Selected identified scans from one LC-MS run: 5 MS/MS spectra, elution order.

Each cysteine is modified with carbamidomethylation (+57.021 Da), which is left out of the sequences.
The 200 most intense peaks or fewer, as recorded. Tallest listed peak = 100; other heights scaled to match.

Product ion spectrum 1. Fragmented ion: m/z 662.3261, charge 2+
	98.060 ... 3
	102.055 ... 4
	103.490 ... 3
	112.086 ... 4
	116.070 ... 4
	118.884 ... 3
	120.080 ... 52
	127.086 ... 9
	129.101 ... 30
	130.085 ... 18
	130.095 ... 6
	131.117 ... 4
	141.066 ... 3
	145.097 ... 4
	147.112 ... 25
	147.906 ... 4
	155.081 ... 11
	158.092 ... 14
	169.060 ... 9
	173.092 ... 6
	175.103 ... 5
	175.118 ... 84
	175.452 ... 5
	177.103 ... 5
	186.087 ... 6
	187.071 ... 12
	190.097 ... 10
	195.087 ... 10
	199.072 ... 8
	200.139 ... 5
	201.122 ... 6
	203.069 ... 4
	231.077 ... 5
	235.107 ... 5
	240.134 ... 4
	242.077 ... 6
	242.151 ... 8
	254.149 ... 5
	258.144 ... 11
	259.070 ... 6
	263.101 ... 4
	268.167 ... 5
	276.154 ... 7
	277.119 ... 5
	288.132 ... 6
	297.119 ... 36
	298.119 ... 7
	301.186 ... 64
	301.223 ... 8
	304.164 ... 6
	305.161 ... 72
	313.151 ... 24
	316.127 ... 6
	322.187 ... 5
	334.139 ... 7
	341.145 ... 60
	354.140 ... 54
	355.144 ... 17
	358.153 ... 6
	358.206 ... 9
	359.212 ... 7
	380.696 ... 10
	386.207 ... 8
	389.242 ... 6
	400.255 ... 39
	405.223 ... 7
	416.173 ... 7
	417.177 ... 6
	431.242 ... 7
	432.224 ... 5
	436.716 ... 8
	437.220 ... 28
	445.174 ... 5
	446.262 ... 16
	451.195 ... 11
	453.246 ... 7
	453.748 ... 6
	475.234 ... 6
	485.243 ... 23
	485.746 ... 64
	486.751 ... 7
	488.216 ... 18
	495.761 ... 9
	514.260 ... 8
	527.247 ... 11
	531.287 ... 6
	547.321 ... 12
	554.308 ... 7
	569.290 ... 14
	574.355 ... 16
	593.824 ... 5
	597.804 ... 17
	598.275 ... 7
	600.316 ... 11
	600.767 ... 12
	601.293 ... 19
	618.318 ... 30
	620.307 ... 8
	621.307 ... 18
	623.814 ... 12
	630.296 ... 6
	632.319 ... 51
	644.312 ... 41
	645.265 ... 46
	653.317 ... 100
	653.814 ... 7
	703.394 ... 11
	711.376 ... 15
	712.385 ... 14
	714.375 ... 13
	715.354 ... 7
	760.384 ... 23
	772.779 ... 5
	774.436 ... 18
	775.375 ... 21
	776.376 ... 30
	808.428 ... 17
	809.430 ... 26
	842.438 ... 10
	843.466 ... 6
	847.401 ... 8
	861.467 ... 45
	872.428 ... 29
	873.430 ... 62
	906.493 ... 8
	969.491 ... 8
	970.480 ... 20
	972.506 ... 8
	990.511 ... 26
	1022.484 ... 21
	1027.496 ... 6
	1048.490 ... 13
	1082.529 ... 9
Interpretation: EGFESAEKGLEK - 0.99
Assigned peaks:
ion	m/z
a1	102.055
imm(F)	120.080
y1-18	129.101
y1-17	130.085
y1	147.112
b2-18	169.060
b2	187.071
y2-18	258.144
y2	276.154
b3-18	316.127
b3	334.139
y3	389.242
y8(2+)	431.242
b4-18	445.174
y4	446.262
y9(2+)	495.761
y10(2+)	569.290
y5	574.355
y11(2+)	597.804
prec-18(2+)	653.317
prec-18(2+) M+1	653.814
y6	703.394
y7	774.436
y8-18	843.466
y8	861.467
y9-18	972.506
y9	990.511
b10	1048.490

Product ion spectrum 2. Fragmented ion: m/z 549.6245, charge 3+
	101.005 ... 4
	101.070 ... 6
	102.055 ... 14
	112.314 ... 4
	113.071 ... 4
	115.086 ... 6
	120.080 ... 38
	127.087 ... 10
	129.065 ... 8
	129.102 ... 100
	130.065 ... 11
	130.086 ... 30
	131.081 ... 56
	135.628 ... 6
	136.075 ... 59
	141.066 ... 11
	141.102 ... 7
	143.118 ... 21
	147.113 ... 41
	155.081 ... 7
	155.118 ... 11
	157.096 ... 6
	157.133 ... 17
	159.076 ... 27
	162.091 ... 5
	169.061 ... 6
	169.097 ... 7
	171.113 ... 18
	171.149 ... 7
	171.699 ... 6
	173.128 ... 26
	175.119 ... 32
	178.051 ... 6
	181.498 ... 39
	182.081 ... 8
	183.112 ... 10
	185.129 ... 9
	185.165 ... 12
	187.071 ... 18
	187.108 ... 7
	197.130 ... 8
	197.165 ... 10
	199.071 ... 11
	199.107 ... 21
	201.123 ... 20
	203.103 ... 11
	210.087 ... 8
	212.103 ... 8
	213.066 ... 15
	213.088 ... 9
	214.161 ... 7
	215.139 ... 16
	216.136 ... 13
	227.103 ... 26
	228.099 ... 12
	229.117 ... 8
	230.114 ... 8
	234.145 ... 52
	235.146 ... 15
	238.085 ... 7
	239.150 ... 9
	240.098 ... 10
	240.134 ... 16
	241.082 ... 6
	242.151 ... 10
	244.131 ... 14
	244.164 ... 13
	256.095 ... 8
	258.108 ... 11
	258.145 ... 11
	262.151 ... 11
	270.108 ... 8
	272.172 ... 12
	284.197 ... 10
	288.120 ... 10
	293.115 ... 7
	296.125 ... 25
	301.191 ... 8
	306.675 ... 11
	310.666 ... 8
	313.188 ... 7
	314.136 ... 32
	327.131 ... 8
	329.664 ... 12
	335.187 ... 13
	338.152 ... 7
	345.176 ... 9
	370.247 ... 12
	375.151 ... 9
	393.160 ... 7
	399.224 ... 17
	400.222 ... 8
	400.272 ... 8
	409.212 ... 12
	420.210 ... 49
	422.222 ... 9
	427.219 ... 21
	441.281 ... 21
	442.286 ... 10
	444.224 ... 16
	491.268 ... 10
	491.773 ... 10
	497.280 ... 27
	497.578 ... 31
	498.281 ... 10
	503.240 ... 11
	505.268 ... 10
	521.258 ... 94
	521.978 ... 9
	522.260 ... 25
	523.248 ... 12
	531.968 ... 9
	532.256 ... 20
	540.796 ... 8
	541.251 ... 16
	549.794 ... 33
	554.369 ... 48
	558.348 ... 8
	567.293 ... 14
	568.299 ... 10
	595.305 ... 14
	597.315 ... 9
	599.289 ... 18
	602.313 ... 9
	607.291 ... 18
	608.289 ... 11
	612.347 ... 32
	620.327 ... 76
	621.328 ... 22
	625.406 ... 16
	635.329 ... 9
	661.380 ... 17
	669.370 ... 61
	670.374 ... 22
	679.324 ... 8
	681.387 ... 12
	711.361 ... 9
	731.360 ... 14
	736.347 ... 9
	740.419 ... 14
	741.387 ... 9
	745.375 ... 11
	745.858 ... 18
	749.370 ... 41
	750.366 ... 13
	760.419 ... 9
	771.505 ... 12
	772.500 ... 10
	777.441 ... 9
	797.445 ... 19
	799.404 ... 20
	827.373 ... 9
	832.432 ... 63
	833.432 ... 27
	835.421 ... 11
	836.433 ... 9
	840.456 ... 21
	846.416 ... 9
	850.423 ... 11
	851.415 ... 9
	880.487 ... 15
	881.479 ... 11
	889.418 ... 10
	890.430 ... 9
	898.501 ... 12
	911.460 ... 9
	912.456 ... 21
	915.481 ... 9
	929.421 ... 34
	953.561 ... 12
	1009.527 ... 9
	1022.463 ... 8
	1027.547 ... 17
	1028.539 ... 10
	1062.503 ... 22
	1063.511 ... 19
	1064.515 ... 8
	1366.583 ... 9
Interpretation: KQLALADGTEVTGESK - 0.99
Assigned peaks:
ion	m/z
imm(Q)	101.070
imm(E)	102.055
b2-18(2+)	120.080
y1-18	129.102
y1-17	130.086
y1	147.113
y2-18	216.136
y2	234.145
y2 M+1	235.146
b2-18	239.150
b2-17	240.134
internal VTG	258.145
internal GTE-18	270.108
internal GTE	288.120
y6(2+)	310.666
internal QLA	313.188
y3-18	345.176
b3	370.247
internal TGES	375.151
b8(2+)	399.224
y4	420.210
b4	441.281
b4 M+1	442.286
y5-18	503.240
b10-18(2+)	505.268
y5	521.258
y5 M+1	522.260
b5	554.369
y6-18	602.313
y6	620.327
y6 M+1	621.328
b6	625.406
y7-18	731.360
b7	740.419
y7	749.370
b8	797.445
y8	850.423
b9-18	880.487
b9-17	881.479
y9-18	889.418
b9	898.501
b10-18	1009.527
y10	1022.463
b10	1027.547

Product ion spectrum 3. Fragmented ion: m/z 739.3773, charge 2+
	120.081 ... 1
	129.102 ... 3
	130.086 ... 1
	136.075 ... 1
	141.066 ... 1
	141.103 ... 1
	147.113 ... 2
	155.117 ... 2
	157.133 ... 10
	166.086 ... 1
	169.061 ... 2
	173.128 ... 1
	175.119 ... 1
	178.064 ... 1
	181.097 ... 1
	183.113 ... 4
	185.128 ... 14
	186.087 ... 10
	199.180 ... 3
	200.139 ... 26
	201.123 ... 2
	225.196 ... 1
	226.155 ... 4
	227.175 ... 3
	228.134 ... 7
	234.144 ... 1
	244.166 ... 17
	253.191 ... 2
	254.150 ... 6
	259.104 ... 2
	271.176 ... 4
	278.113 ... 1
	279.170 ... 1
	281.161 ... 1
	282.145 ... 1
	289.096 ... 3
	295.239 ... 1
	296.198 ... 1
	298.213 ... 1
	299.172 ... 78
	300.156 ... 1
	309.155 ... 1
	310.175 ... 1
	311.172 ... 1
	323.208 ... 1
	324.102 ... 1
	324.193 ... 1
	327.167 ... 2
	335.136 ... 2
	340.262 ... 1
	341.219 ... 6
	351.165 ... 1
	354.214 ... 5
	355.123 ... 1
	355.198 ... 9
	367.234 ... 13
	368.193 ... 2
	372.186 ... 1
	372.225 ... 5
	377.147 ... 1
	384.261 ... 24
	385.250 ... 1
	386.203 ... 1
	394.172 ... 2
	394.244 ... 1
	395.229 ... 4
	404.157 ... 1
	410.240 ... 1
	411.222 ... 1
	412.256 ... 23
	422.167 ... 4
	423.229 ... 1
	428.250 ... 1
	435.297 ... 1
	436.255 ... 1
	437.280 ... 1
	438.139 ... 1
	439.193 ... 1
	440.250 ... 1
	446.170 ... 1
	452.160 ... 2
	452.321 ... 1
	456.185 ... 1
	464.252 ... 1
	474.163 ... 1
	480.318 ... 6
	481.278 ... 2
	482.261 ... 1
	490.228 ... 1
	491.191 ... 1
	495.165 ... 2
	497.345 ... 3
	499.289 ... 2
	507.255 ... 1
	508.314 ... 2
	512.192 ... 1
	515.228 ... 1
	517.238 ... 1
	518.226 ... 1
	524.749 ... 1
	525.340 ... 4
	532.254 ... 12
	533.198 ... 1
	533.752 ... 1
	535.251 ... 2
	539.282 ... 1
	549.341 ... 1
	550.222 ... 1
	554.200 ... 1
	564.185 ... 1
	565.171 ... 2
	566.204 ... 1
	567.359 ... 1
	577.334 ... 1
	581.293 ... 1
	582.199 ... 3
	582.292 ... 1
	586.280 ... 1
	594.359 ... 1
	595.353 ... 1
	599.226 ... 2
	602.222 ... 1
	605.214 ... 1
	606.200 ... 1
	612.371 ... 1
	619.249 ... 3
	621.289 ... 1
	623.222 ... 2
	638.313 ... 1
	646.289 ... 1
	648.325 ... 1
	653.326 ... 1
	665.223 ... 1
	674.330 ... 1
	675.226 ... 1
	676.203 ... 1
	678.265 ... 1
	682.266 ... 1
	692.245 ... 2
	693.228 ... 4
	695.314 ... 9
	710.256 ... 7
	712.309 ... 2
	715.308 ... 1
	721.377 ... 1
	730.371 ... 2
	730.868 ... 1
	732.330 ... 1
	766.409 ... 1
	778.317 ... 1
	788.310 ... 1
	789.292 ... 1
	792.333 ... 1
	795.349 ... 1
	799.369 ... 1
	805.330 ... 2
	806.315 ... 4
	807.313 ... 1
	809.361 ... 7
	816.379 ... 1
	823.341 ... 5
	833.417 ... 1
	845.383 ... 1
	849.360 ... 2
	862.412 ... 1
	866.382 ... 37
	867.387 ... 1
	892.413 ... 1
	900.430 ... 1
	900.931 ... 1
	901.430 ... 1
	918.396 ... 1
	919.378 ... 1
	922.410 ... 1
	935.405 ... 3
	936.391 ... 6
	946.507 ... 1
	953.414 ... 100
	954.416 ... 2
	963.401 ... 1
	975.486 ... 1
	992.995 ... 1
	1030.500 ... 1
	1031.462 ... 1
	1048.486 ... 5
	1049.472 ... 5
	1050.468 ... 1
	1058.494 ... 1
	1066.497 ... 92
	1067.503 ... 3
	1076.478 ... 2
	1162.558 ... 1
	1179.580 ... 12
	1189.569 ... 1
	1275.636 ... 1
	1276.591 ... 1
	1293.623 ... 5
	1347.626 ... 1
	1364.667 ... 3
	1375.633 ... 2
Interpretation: IANILSGNYCQPK - 0.99
Assigned peaks:
ion	m/z
y1-18	129.102
y1-17	130.086
imm(Y)	136.075
y1	147.113
a2	157.133
internal LS-28	173.128
internal LS-18	183.113
b2	185.128
internal AN	186.087
internal IL-28	199.180
internal NI-28	200.139
internal LS	201.123
y2-18	226.155
internal IL	227.175
internal NI	228.134
y2	244.166
internal SGN	259.104
a3	271.176
internal NY	278.113
b3-18	281.161
b3-17	282.145
internal CQ	289.096
b3	299.172
internal YC	324.102
internal GNY	335.136
internal NIL	341.219
y3-18	354.214
y3-17	355.198
internal LSGN	372.186
y3	372.225
a4	384.261
b4-18	394.244
b4-17	395.229
b4	412.256
internal SGNY	422.167
internal NILS	428.250
internal YCQ	452.160
internal GNYC	495.165
a5	497.345
b5-17	508.314
y4-17	515.228
y9-18(2+)	524.749
b5	525.340
y4	532.254
y9(2+)	533.752
internal NYCQ	566.204
y10-18(2+)	581.293
b6-18	594.359
b6	612.371
y11-18(2+)	638.313
y5	695.314
prec-18(2+)	730.371
prec-18(2+) M+1	730.868
b8-17	766.409
y6-17	792.333
y6	809.361
y7-17	849.360
y7	866.382
y7 M+1	867.387
y8-18	935.405
y8-17	936.391
b9	946.507
y8	953.414
y8 M+1	954.416
y9-18	1048.486
y9-17	1049.472
y9-17 M+1	1050.468
y9	1066.497
y9 M+1	1067.503
y10-17	1162.558
y10	1179.580
y11-17	1276.591
y11	1293.623
y12-17	1347.626
y12	1364.667

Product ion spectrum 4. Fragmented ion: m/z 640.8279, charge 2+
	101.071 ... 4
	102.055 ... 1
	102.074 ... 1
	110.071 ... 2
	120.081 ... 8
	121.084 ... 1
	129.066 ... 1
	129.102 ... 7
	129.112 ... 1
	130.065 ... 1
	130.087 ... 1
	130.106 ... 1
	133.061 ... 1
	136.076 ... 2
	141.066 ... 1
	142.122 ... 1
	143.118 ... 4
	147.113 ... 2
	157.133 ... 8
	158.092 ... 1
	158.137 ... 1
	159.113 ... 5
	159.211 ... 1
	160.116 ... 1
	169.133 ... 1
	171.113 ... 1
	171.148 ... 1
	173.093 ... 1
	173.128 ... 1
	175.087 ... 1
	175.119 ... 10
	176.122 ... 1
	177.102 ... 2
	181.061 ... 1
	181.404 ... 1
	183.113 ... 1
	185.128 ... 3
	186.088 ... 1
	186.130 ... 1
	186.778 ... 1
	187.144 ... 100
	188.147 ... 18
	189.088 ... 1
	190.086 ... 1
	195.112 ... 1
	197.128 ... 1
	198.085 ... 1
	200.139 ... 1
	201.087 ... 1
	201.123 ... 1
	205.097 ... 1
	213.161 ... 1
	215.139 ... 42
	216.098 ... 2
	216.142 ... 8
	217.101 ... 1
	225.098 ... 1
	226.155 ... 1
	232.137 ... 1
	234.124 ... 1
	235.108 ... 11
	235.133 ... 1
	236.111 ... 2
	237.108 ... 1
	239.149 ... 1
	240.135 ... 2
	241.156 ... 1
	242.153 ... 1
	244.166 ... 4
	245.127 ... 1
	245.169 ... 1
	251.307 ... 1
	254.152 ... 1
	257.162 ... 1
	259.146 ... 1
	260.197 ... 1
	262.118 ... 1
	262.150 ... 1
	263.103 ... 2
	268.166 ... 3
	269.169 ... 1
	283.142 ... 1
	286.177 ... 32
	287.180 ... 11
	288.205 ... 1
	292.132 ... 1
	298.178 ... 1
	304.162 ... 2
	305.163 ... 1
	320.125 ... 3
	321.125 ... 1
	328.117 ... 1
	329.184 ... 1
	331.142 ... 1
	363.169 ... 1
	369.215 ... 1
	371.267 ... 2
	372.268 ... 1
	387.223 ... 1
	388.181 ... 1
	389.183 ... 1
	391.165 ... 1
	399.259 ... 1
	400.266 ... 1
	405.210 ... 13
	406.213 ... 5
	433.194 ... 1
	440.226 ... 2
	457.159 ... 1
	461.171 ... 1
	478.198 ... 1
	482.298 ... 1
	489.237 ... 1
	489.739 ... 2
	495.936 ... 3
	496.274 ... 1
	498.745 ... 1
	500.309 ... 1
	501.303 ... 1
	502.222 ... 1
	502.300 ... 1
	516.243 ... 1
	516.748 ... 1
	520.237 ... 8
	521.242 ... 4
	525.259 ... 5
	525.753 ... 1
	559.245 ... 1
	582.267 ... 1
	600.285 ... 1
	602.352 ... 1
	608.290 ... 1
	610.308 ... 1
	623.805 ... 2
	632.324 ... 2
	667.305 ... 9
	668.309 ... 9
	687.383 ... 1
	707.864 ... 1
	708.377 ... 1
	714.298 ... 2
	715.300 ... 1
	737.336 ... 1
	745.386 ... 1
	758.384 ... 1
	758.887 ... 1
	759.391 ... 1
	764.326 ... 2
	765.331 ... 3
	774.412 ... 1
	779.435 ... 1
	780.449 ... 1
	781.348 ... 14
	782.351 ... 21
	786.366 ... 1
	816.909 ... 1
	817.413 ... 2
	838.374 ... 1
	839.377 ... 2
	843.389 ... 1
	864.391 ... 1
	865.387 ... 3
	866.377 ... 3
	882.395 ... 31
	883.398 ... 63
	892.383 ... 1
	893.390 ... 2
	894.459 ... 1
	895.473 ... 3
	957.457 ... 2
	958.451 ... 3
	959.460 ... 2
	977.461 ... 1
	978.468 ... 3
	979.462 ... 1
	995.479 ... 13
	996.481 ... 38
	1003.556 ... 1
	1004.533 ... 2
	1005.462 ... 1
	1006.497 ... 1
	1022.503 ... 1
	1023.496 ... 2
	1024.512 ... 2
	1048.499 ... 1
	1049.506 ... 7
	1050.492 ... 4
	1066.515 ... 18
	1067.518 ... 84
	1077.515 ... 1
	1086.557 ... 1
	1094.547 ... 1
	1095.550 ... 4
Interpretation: TLALTNFDTER - 0.99
Assigned peaks:
ion	m/z
imm(E)	102.055
imm(F)	120.081
imm(F) M+1	121.084
imm(R)	129.112
internal LA-28	157.133
y1-17	158.092
internal LA-28 M+1	158.137
y1	175.119
y1 M+1	176.122
internal LA	185.128
internal LA M+1	186.130
a2	187.144
a2 M+1	188.147
b2-18	197.128
internal TN-18	198.085
b2	215.139
internal TN	216.098
b2 M+1	216.142
internal TN M+1	217.101
internal NF-28	234.124
internal FD-28	235.108
internal FD-28 M+1	236.111
internal NF	262.118
internal FD	263.103
b3-18	268.166
b3-18 M+1	269.169
b3	286.177
b3 M+1	287.180
y2	304.162
internal LTN	329.184
internal TNF	363.169
a4	371.267
a4 M+1	372.268
y3-17	388.181
b4	399.259
y3	405.210
y3 M+1	406.213
b5-18	482.298
y8-18(2+)	489.237
b5	500.309
y4-18	502.222
y4	520.237
y4 M+1	521.242
y5	667.305
y6-17	764.326
y6	781.348
y7-18	864.391
y7	882.395
y8-18	977.461
y8	995.479
y9-18	1048.499
y9	1066.515

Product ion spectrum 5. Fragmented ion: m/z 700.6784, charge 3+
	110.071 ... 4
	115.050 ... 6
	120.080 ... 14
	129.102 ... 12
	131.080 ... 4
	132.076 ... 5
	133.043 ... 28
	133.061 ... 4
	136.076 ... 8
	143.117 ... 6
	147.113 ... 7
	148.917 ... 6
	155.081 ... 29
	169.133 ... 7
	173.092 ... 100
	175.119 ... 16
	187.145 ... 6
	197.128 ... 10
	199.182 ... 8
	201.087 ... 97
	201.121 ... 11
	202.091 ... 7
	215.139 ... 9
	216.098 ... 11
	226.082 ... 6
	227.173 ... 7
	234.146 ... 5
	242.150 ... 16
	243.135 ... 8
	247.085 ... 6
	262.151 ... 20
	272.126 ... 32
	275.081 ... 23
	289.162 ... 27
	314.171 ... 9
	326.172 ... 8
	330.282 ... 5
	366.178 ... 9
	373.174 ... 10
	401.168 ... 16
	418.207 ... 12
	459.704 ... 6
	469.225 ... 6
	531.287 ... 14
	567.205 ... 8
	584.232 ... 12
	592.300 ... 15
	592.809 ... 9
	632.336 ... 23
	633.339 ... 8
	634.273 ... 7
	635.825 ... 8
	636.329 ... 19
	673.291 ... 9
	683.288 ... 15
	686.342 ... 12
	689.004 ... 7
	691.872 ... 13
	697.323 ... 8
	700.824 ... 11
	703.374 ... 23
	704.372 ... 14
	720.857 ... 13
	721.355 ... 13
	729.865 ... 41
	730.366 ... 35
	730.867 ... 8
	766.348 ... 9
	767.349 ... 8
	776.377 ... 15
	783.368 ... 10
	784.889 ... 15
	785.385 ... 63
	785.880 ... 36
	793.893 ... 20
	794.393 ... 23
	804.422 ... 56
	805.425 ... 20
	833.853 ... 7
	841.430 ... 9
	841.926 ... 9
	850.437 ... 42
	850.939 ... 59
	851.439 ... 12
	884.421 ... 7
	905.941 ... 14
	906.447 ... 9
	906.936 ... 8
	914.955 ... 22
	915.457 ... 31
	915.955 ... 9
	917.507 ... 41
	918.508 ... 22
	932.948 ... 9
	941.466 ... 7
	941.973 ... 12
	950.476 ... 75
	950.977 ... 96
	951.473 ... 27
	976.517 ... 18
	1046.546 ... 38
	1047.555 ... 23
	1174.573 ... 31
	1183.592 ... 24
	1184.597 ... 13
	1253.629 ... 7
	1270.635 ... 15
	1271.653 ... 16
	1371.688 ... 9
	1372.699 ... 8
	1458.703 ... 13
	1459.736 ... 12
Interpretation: AEAELQSTSHELTATLENR - 0.99
Assigned peaks:
ion	m/z
imm(H)	110.071
a2	173.092
y1	175.119
internal LT-28	187.145
internal LT-18	197.128
b2	201.087
b2 M+1	202.091
internal LT	215.139
internal QS	216.098
internal LQ	242.150
internal EL	243.135
b3	272.126
y2	289.162
internal AEL	314.171
a4	373.174
b4	401.168
y3	418.207
y4	531.287
y10(2+)	592.300
y5	632.336
y5 M+1	633.339
y11(2+)	635.825
y12(2+)	686.342
y6	703.374
y6 M+1	704.372
y13-18(2+)	720.857
y13-17(2+)	721.355
y13(2+)	729.865
y13(2+) M+1	730.366
y13(2+) M+2	730.867
b15-18(2+)	776.377
y14-18(2+)	784.889
b15(2+)	785.385
b15(2+) M+1	785.880
y14(2+)	793.893
y14(2+) M+1	794.393
y7	804.422
y7 M+1	805.425
y15-18(2+)	841.430
y15-18(2+) M+1	841.926
y15(2+)	850.437
y15(2+) M+1	850.939
y15(2+) M+2	851.439
y16-18(2+)	905.941
y16-18(2+) M+1	906.447
y16(2+)	914.955
y16(2+) M+1	915.457
y16(2+) M+2	915.955
y8	917.507
y8 M+1	918.508
y17-18(2+)	941.466
y17-17(2+)	941.973
y17(2+)	950.476
y17(2+) M+1	950.977
y17(2+) M+2	951.473
y9	1046.546
y9 M+1	1047.555
y10	1183.592
y10 M+1	1184.597
y11-17	1253.629
y11	1270.635
y12	1371.688
y12 M+1	1372.699
y13	1458.703

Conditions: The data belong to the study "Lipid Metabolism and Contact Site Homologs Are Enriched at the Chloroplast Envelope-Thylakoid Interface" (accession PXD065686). Taxonomy: Lathyrus oleraceus. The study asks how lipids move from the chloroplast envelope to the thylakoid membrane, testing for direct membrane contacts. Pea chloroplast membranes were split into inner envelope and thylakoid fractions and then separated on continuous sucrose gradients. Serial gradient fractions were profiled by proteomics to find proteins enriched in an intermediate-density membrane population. The sample: material: chloroplast membrane fraction; extract: sucrose gradient membrane fraction, in-gel tryptic digest. Proteins were proteolysed with trypsin. The measurements were made on Orbitrap Eclipse.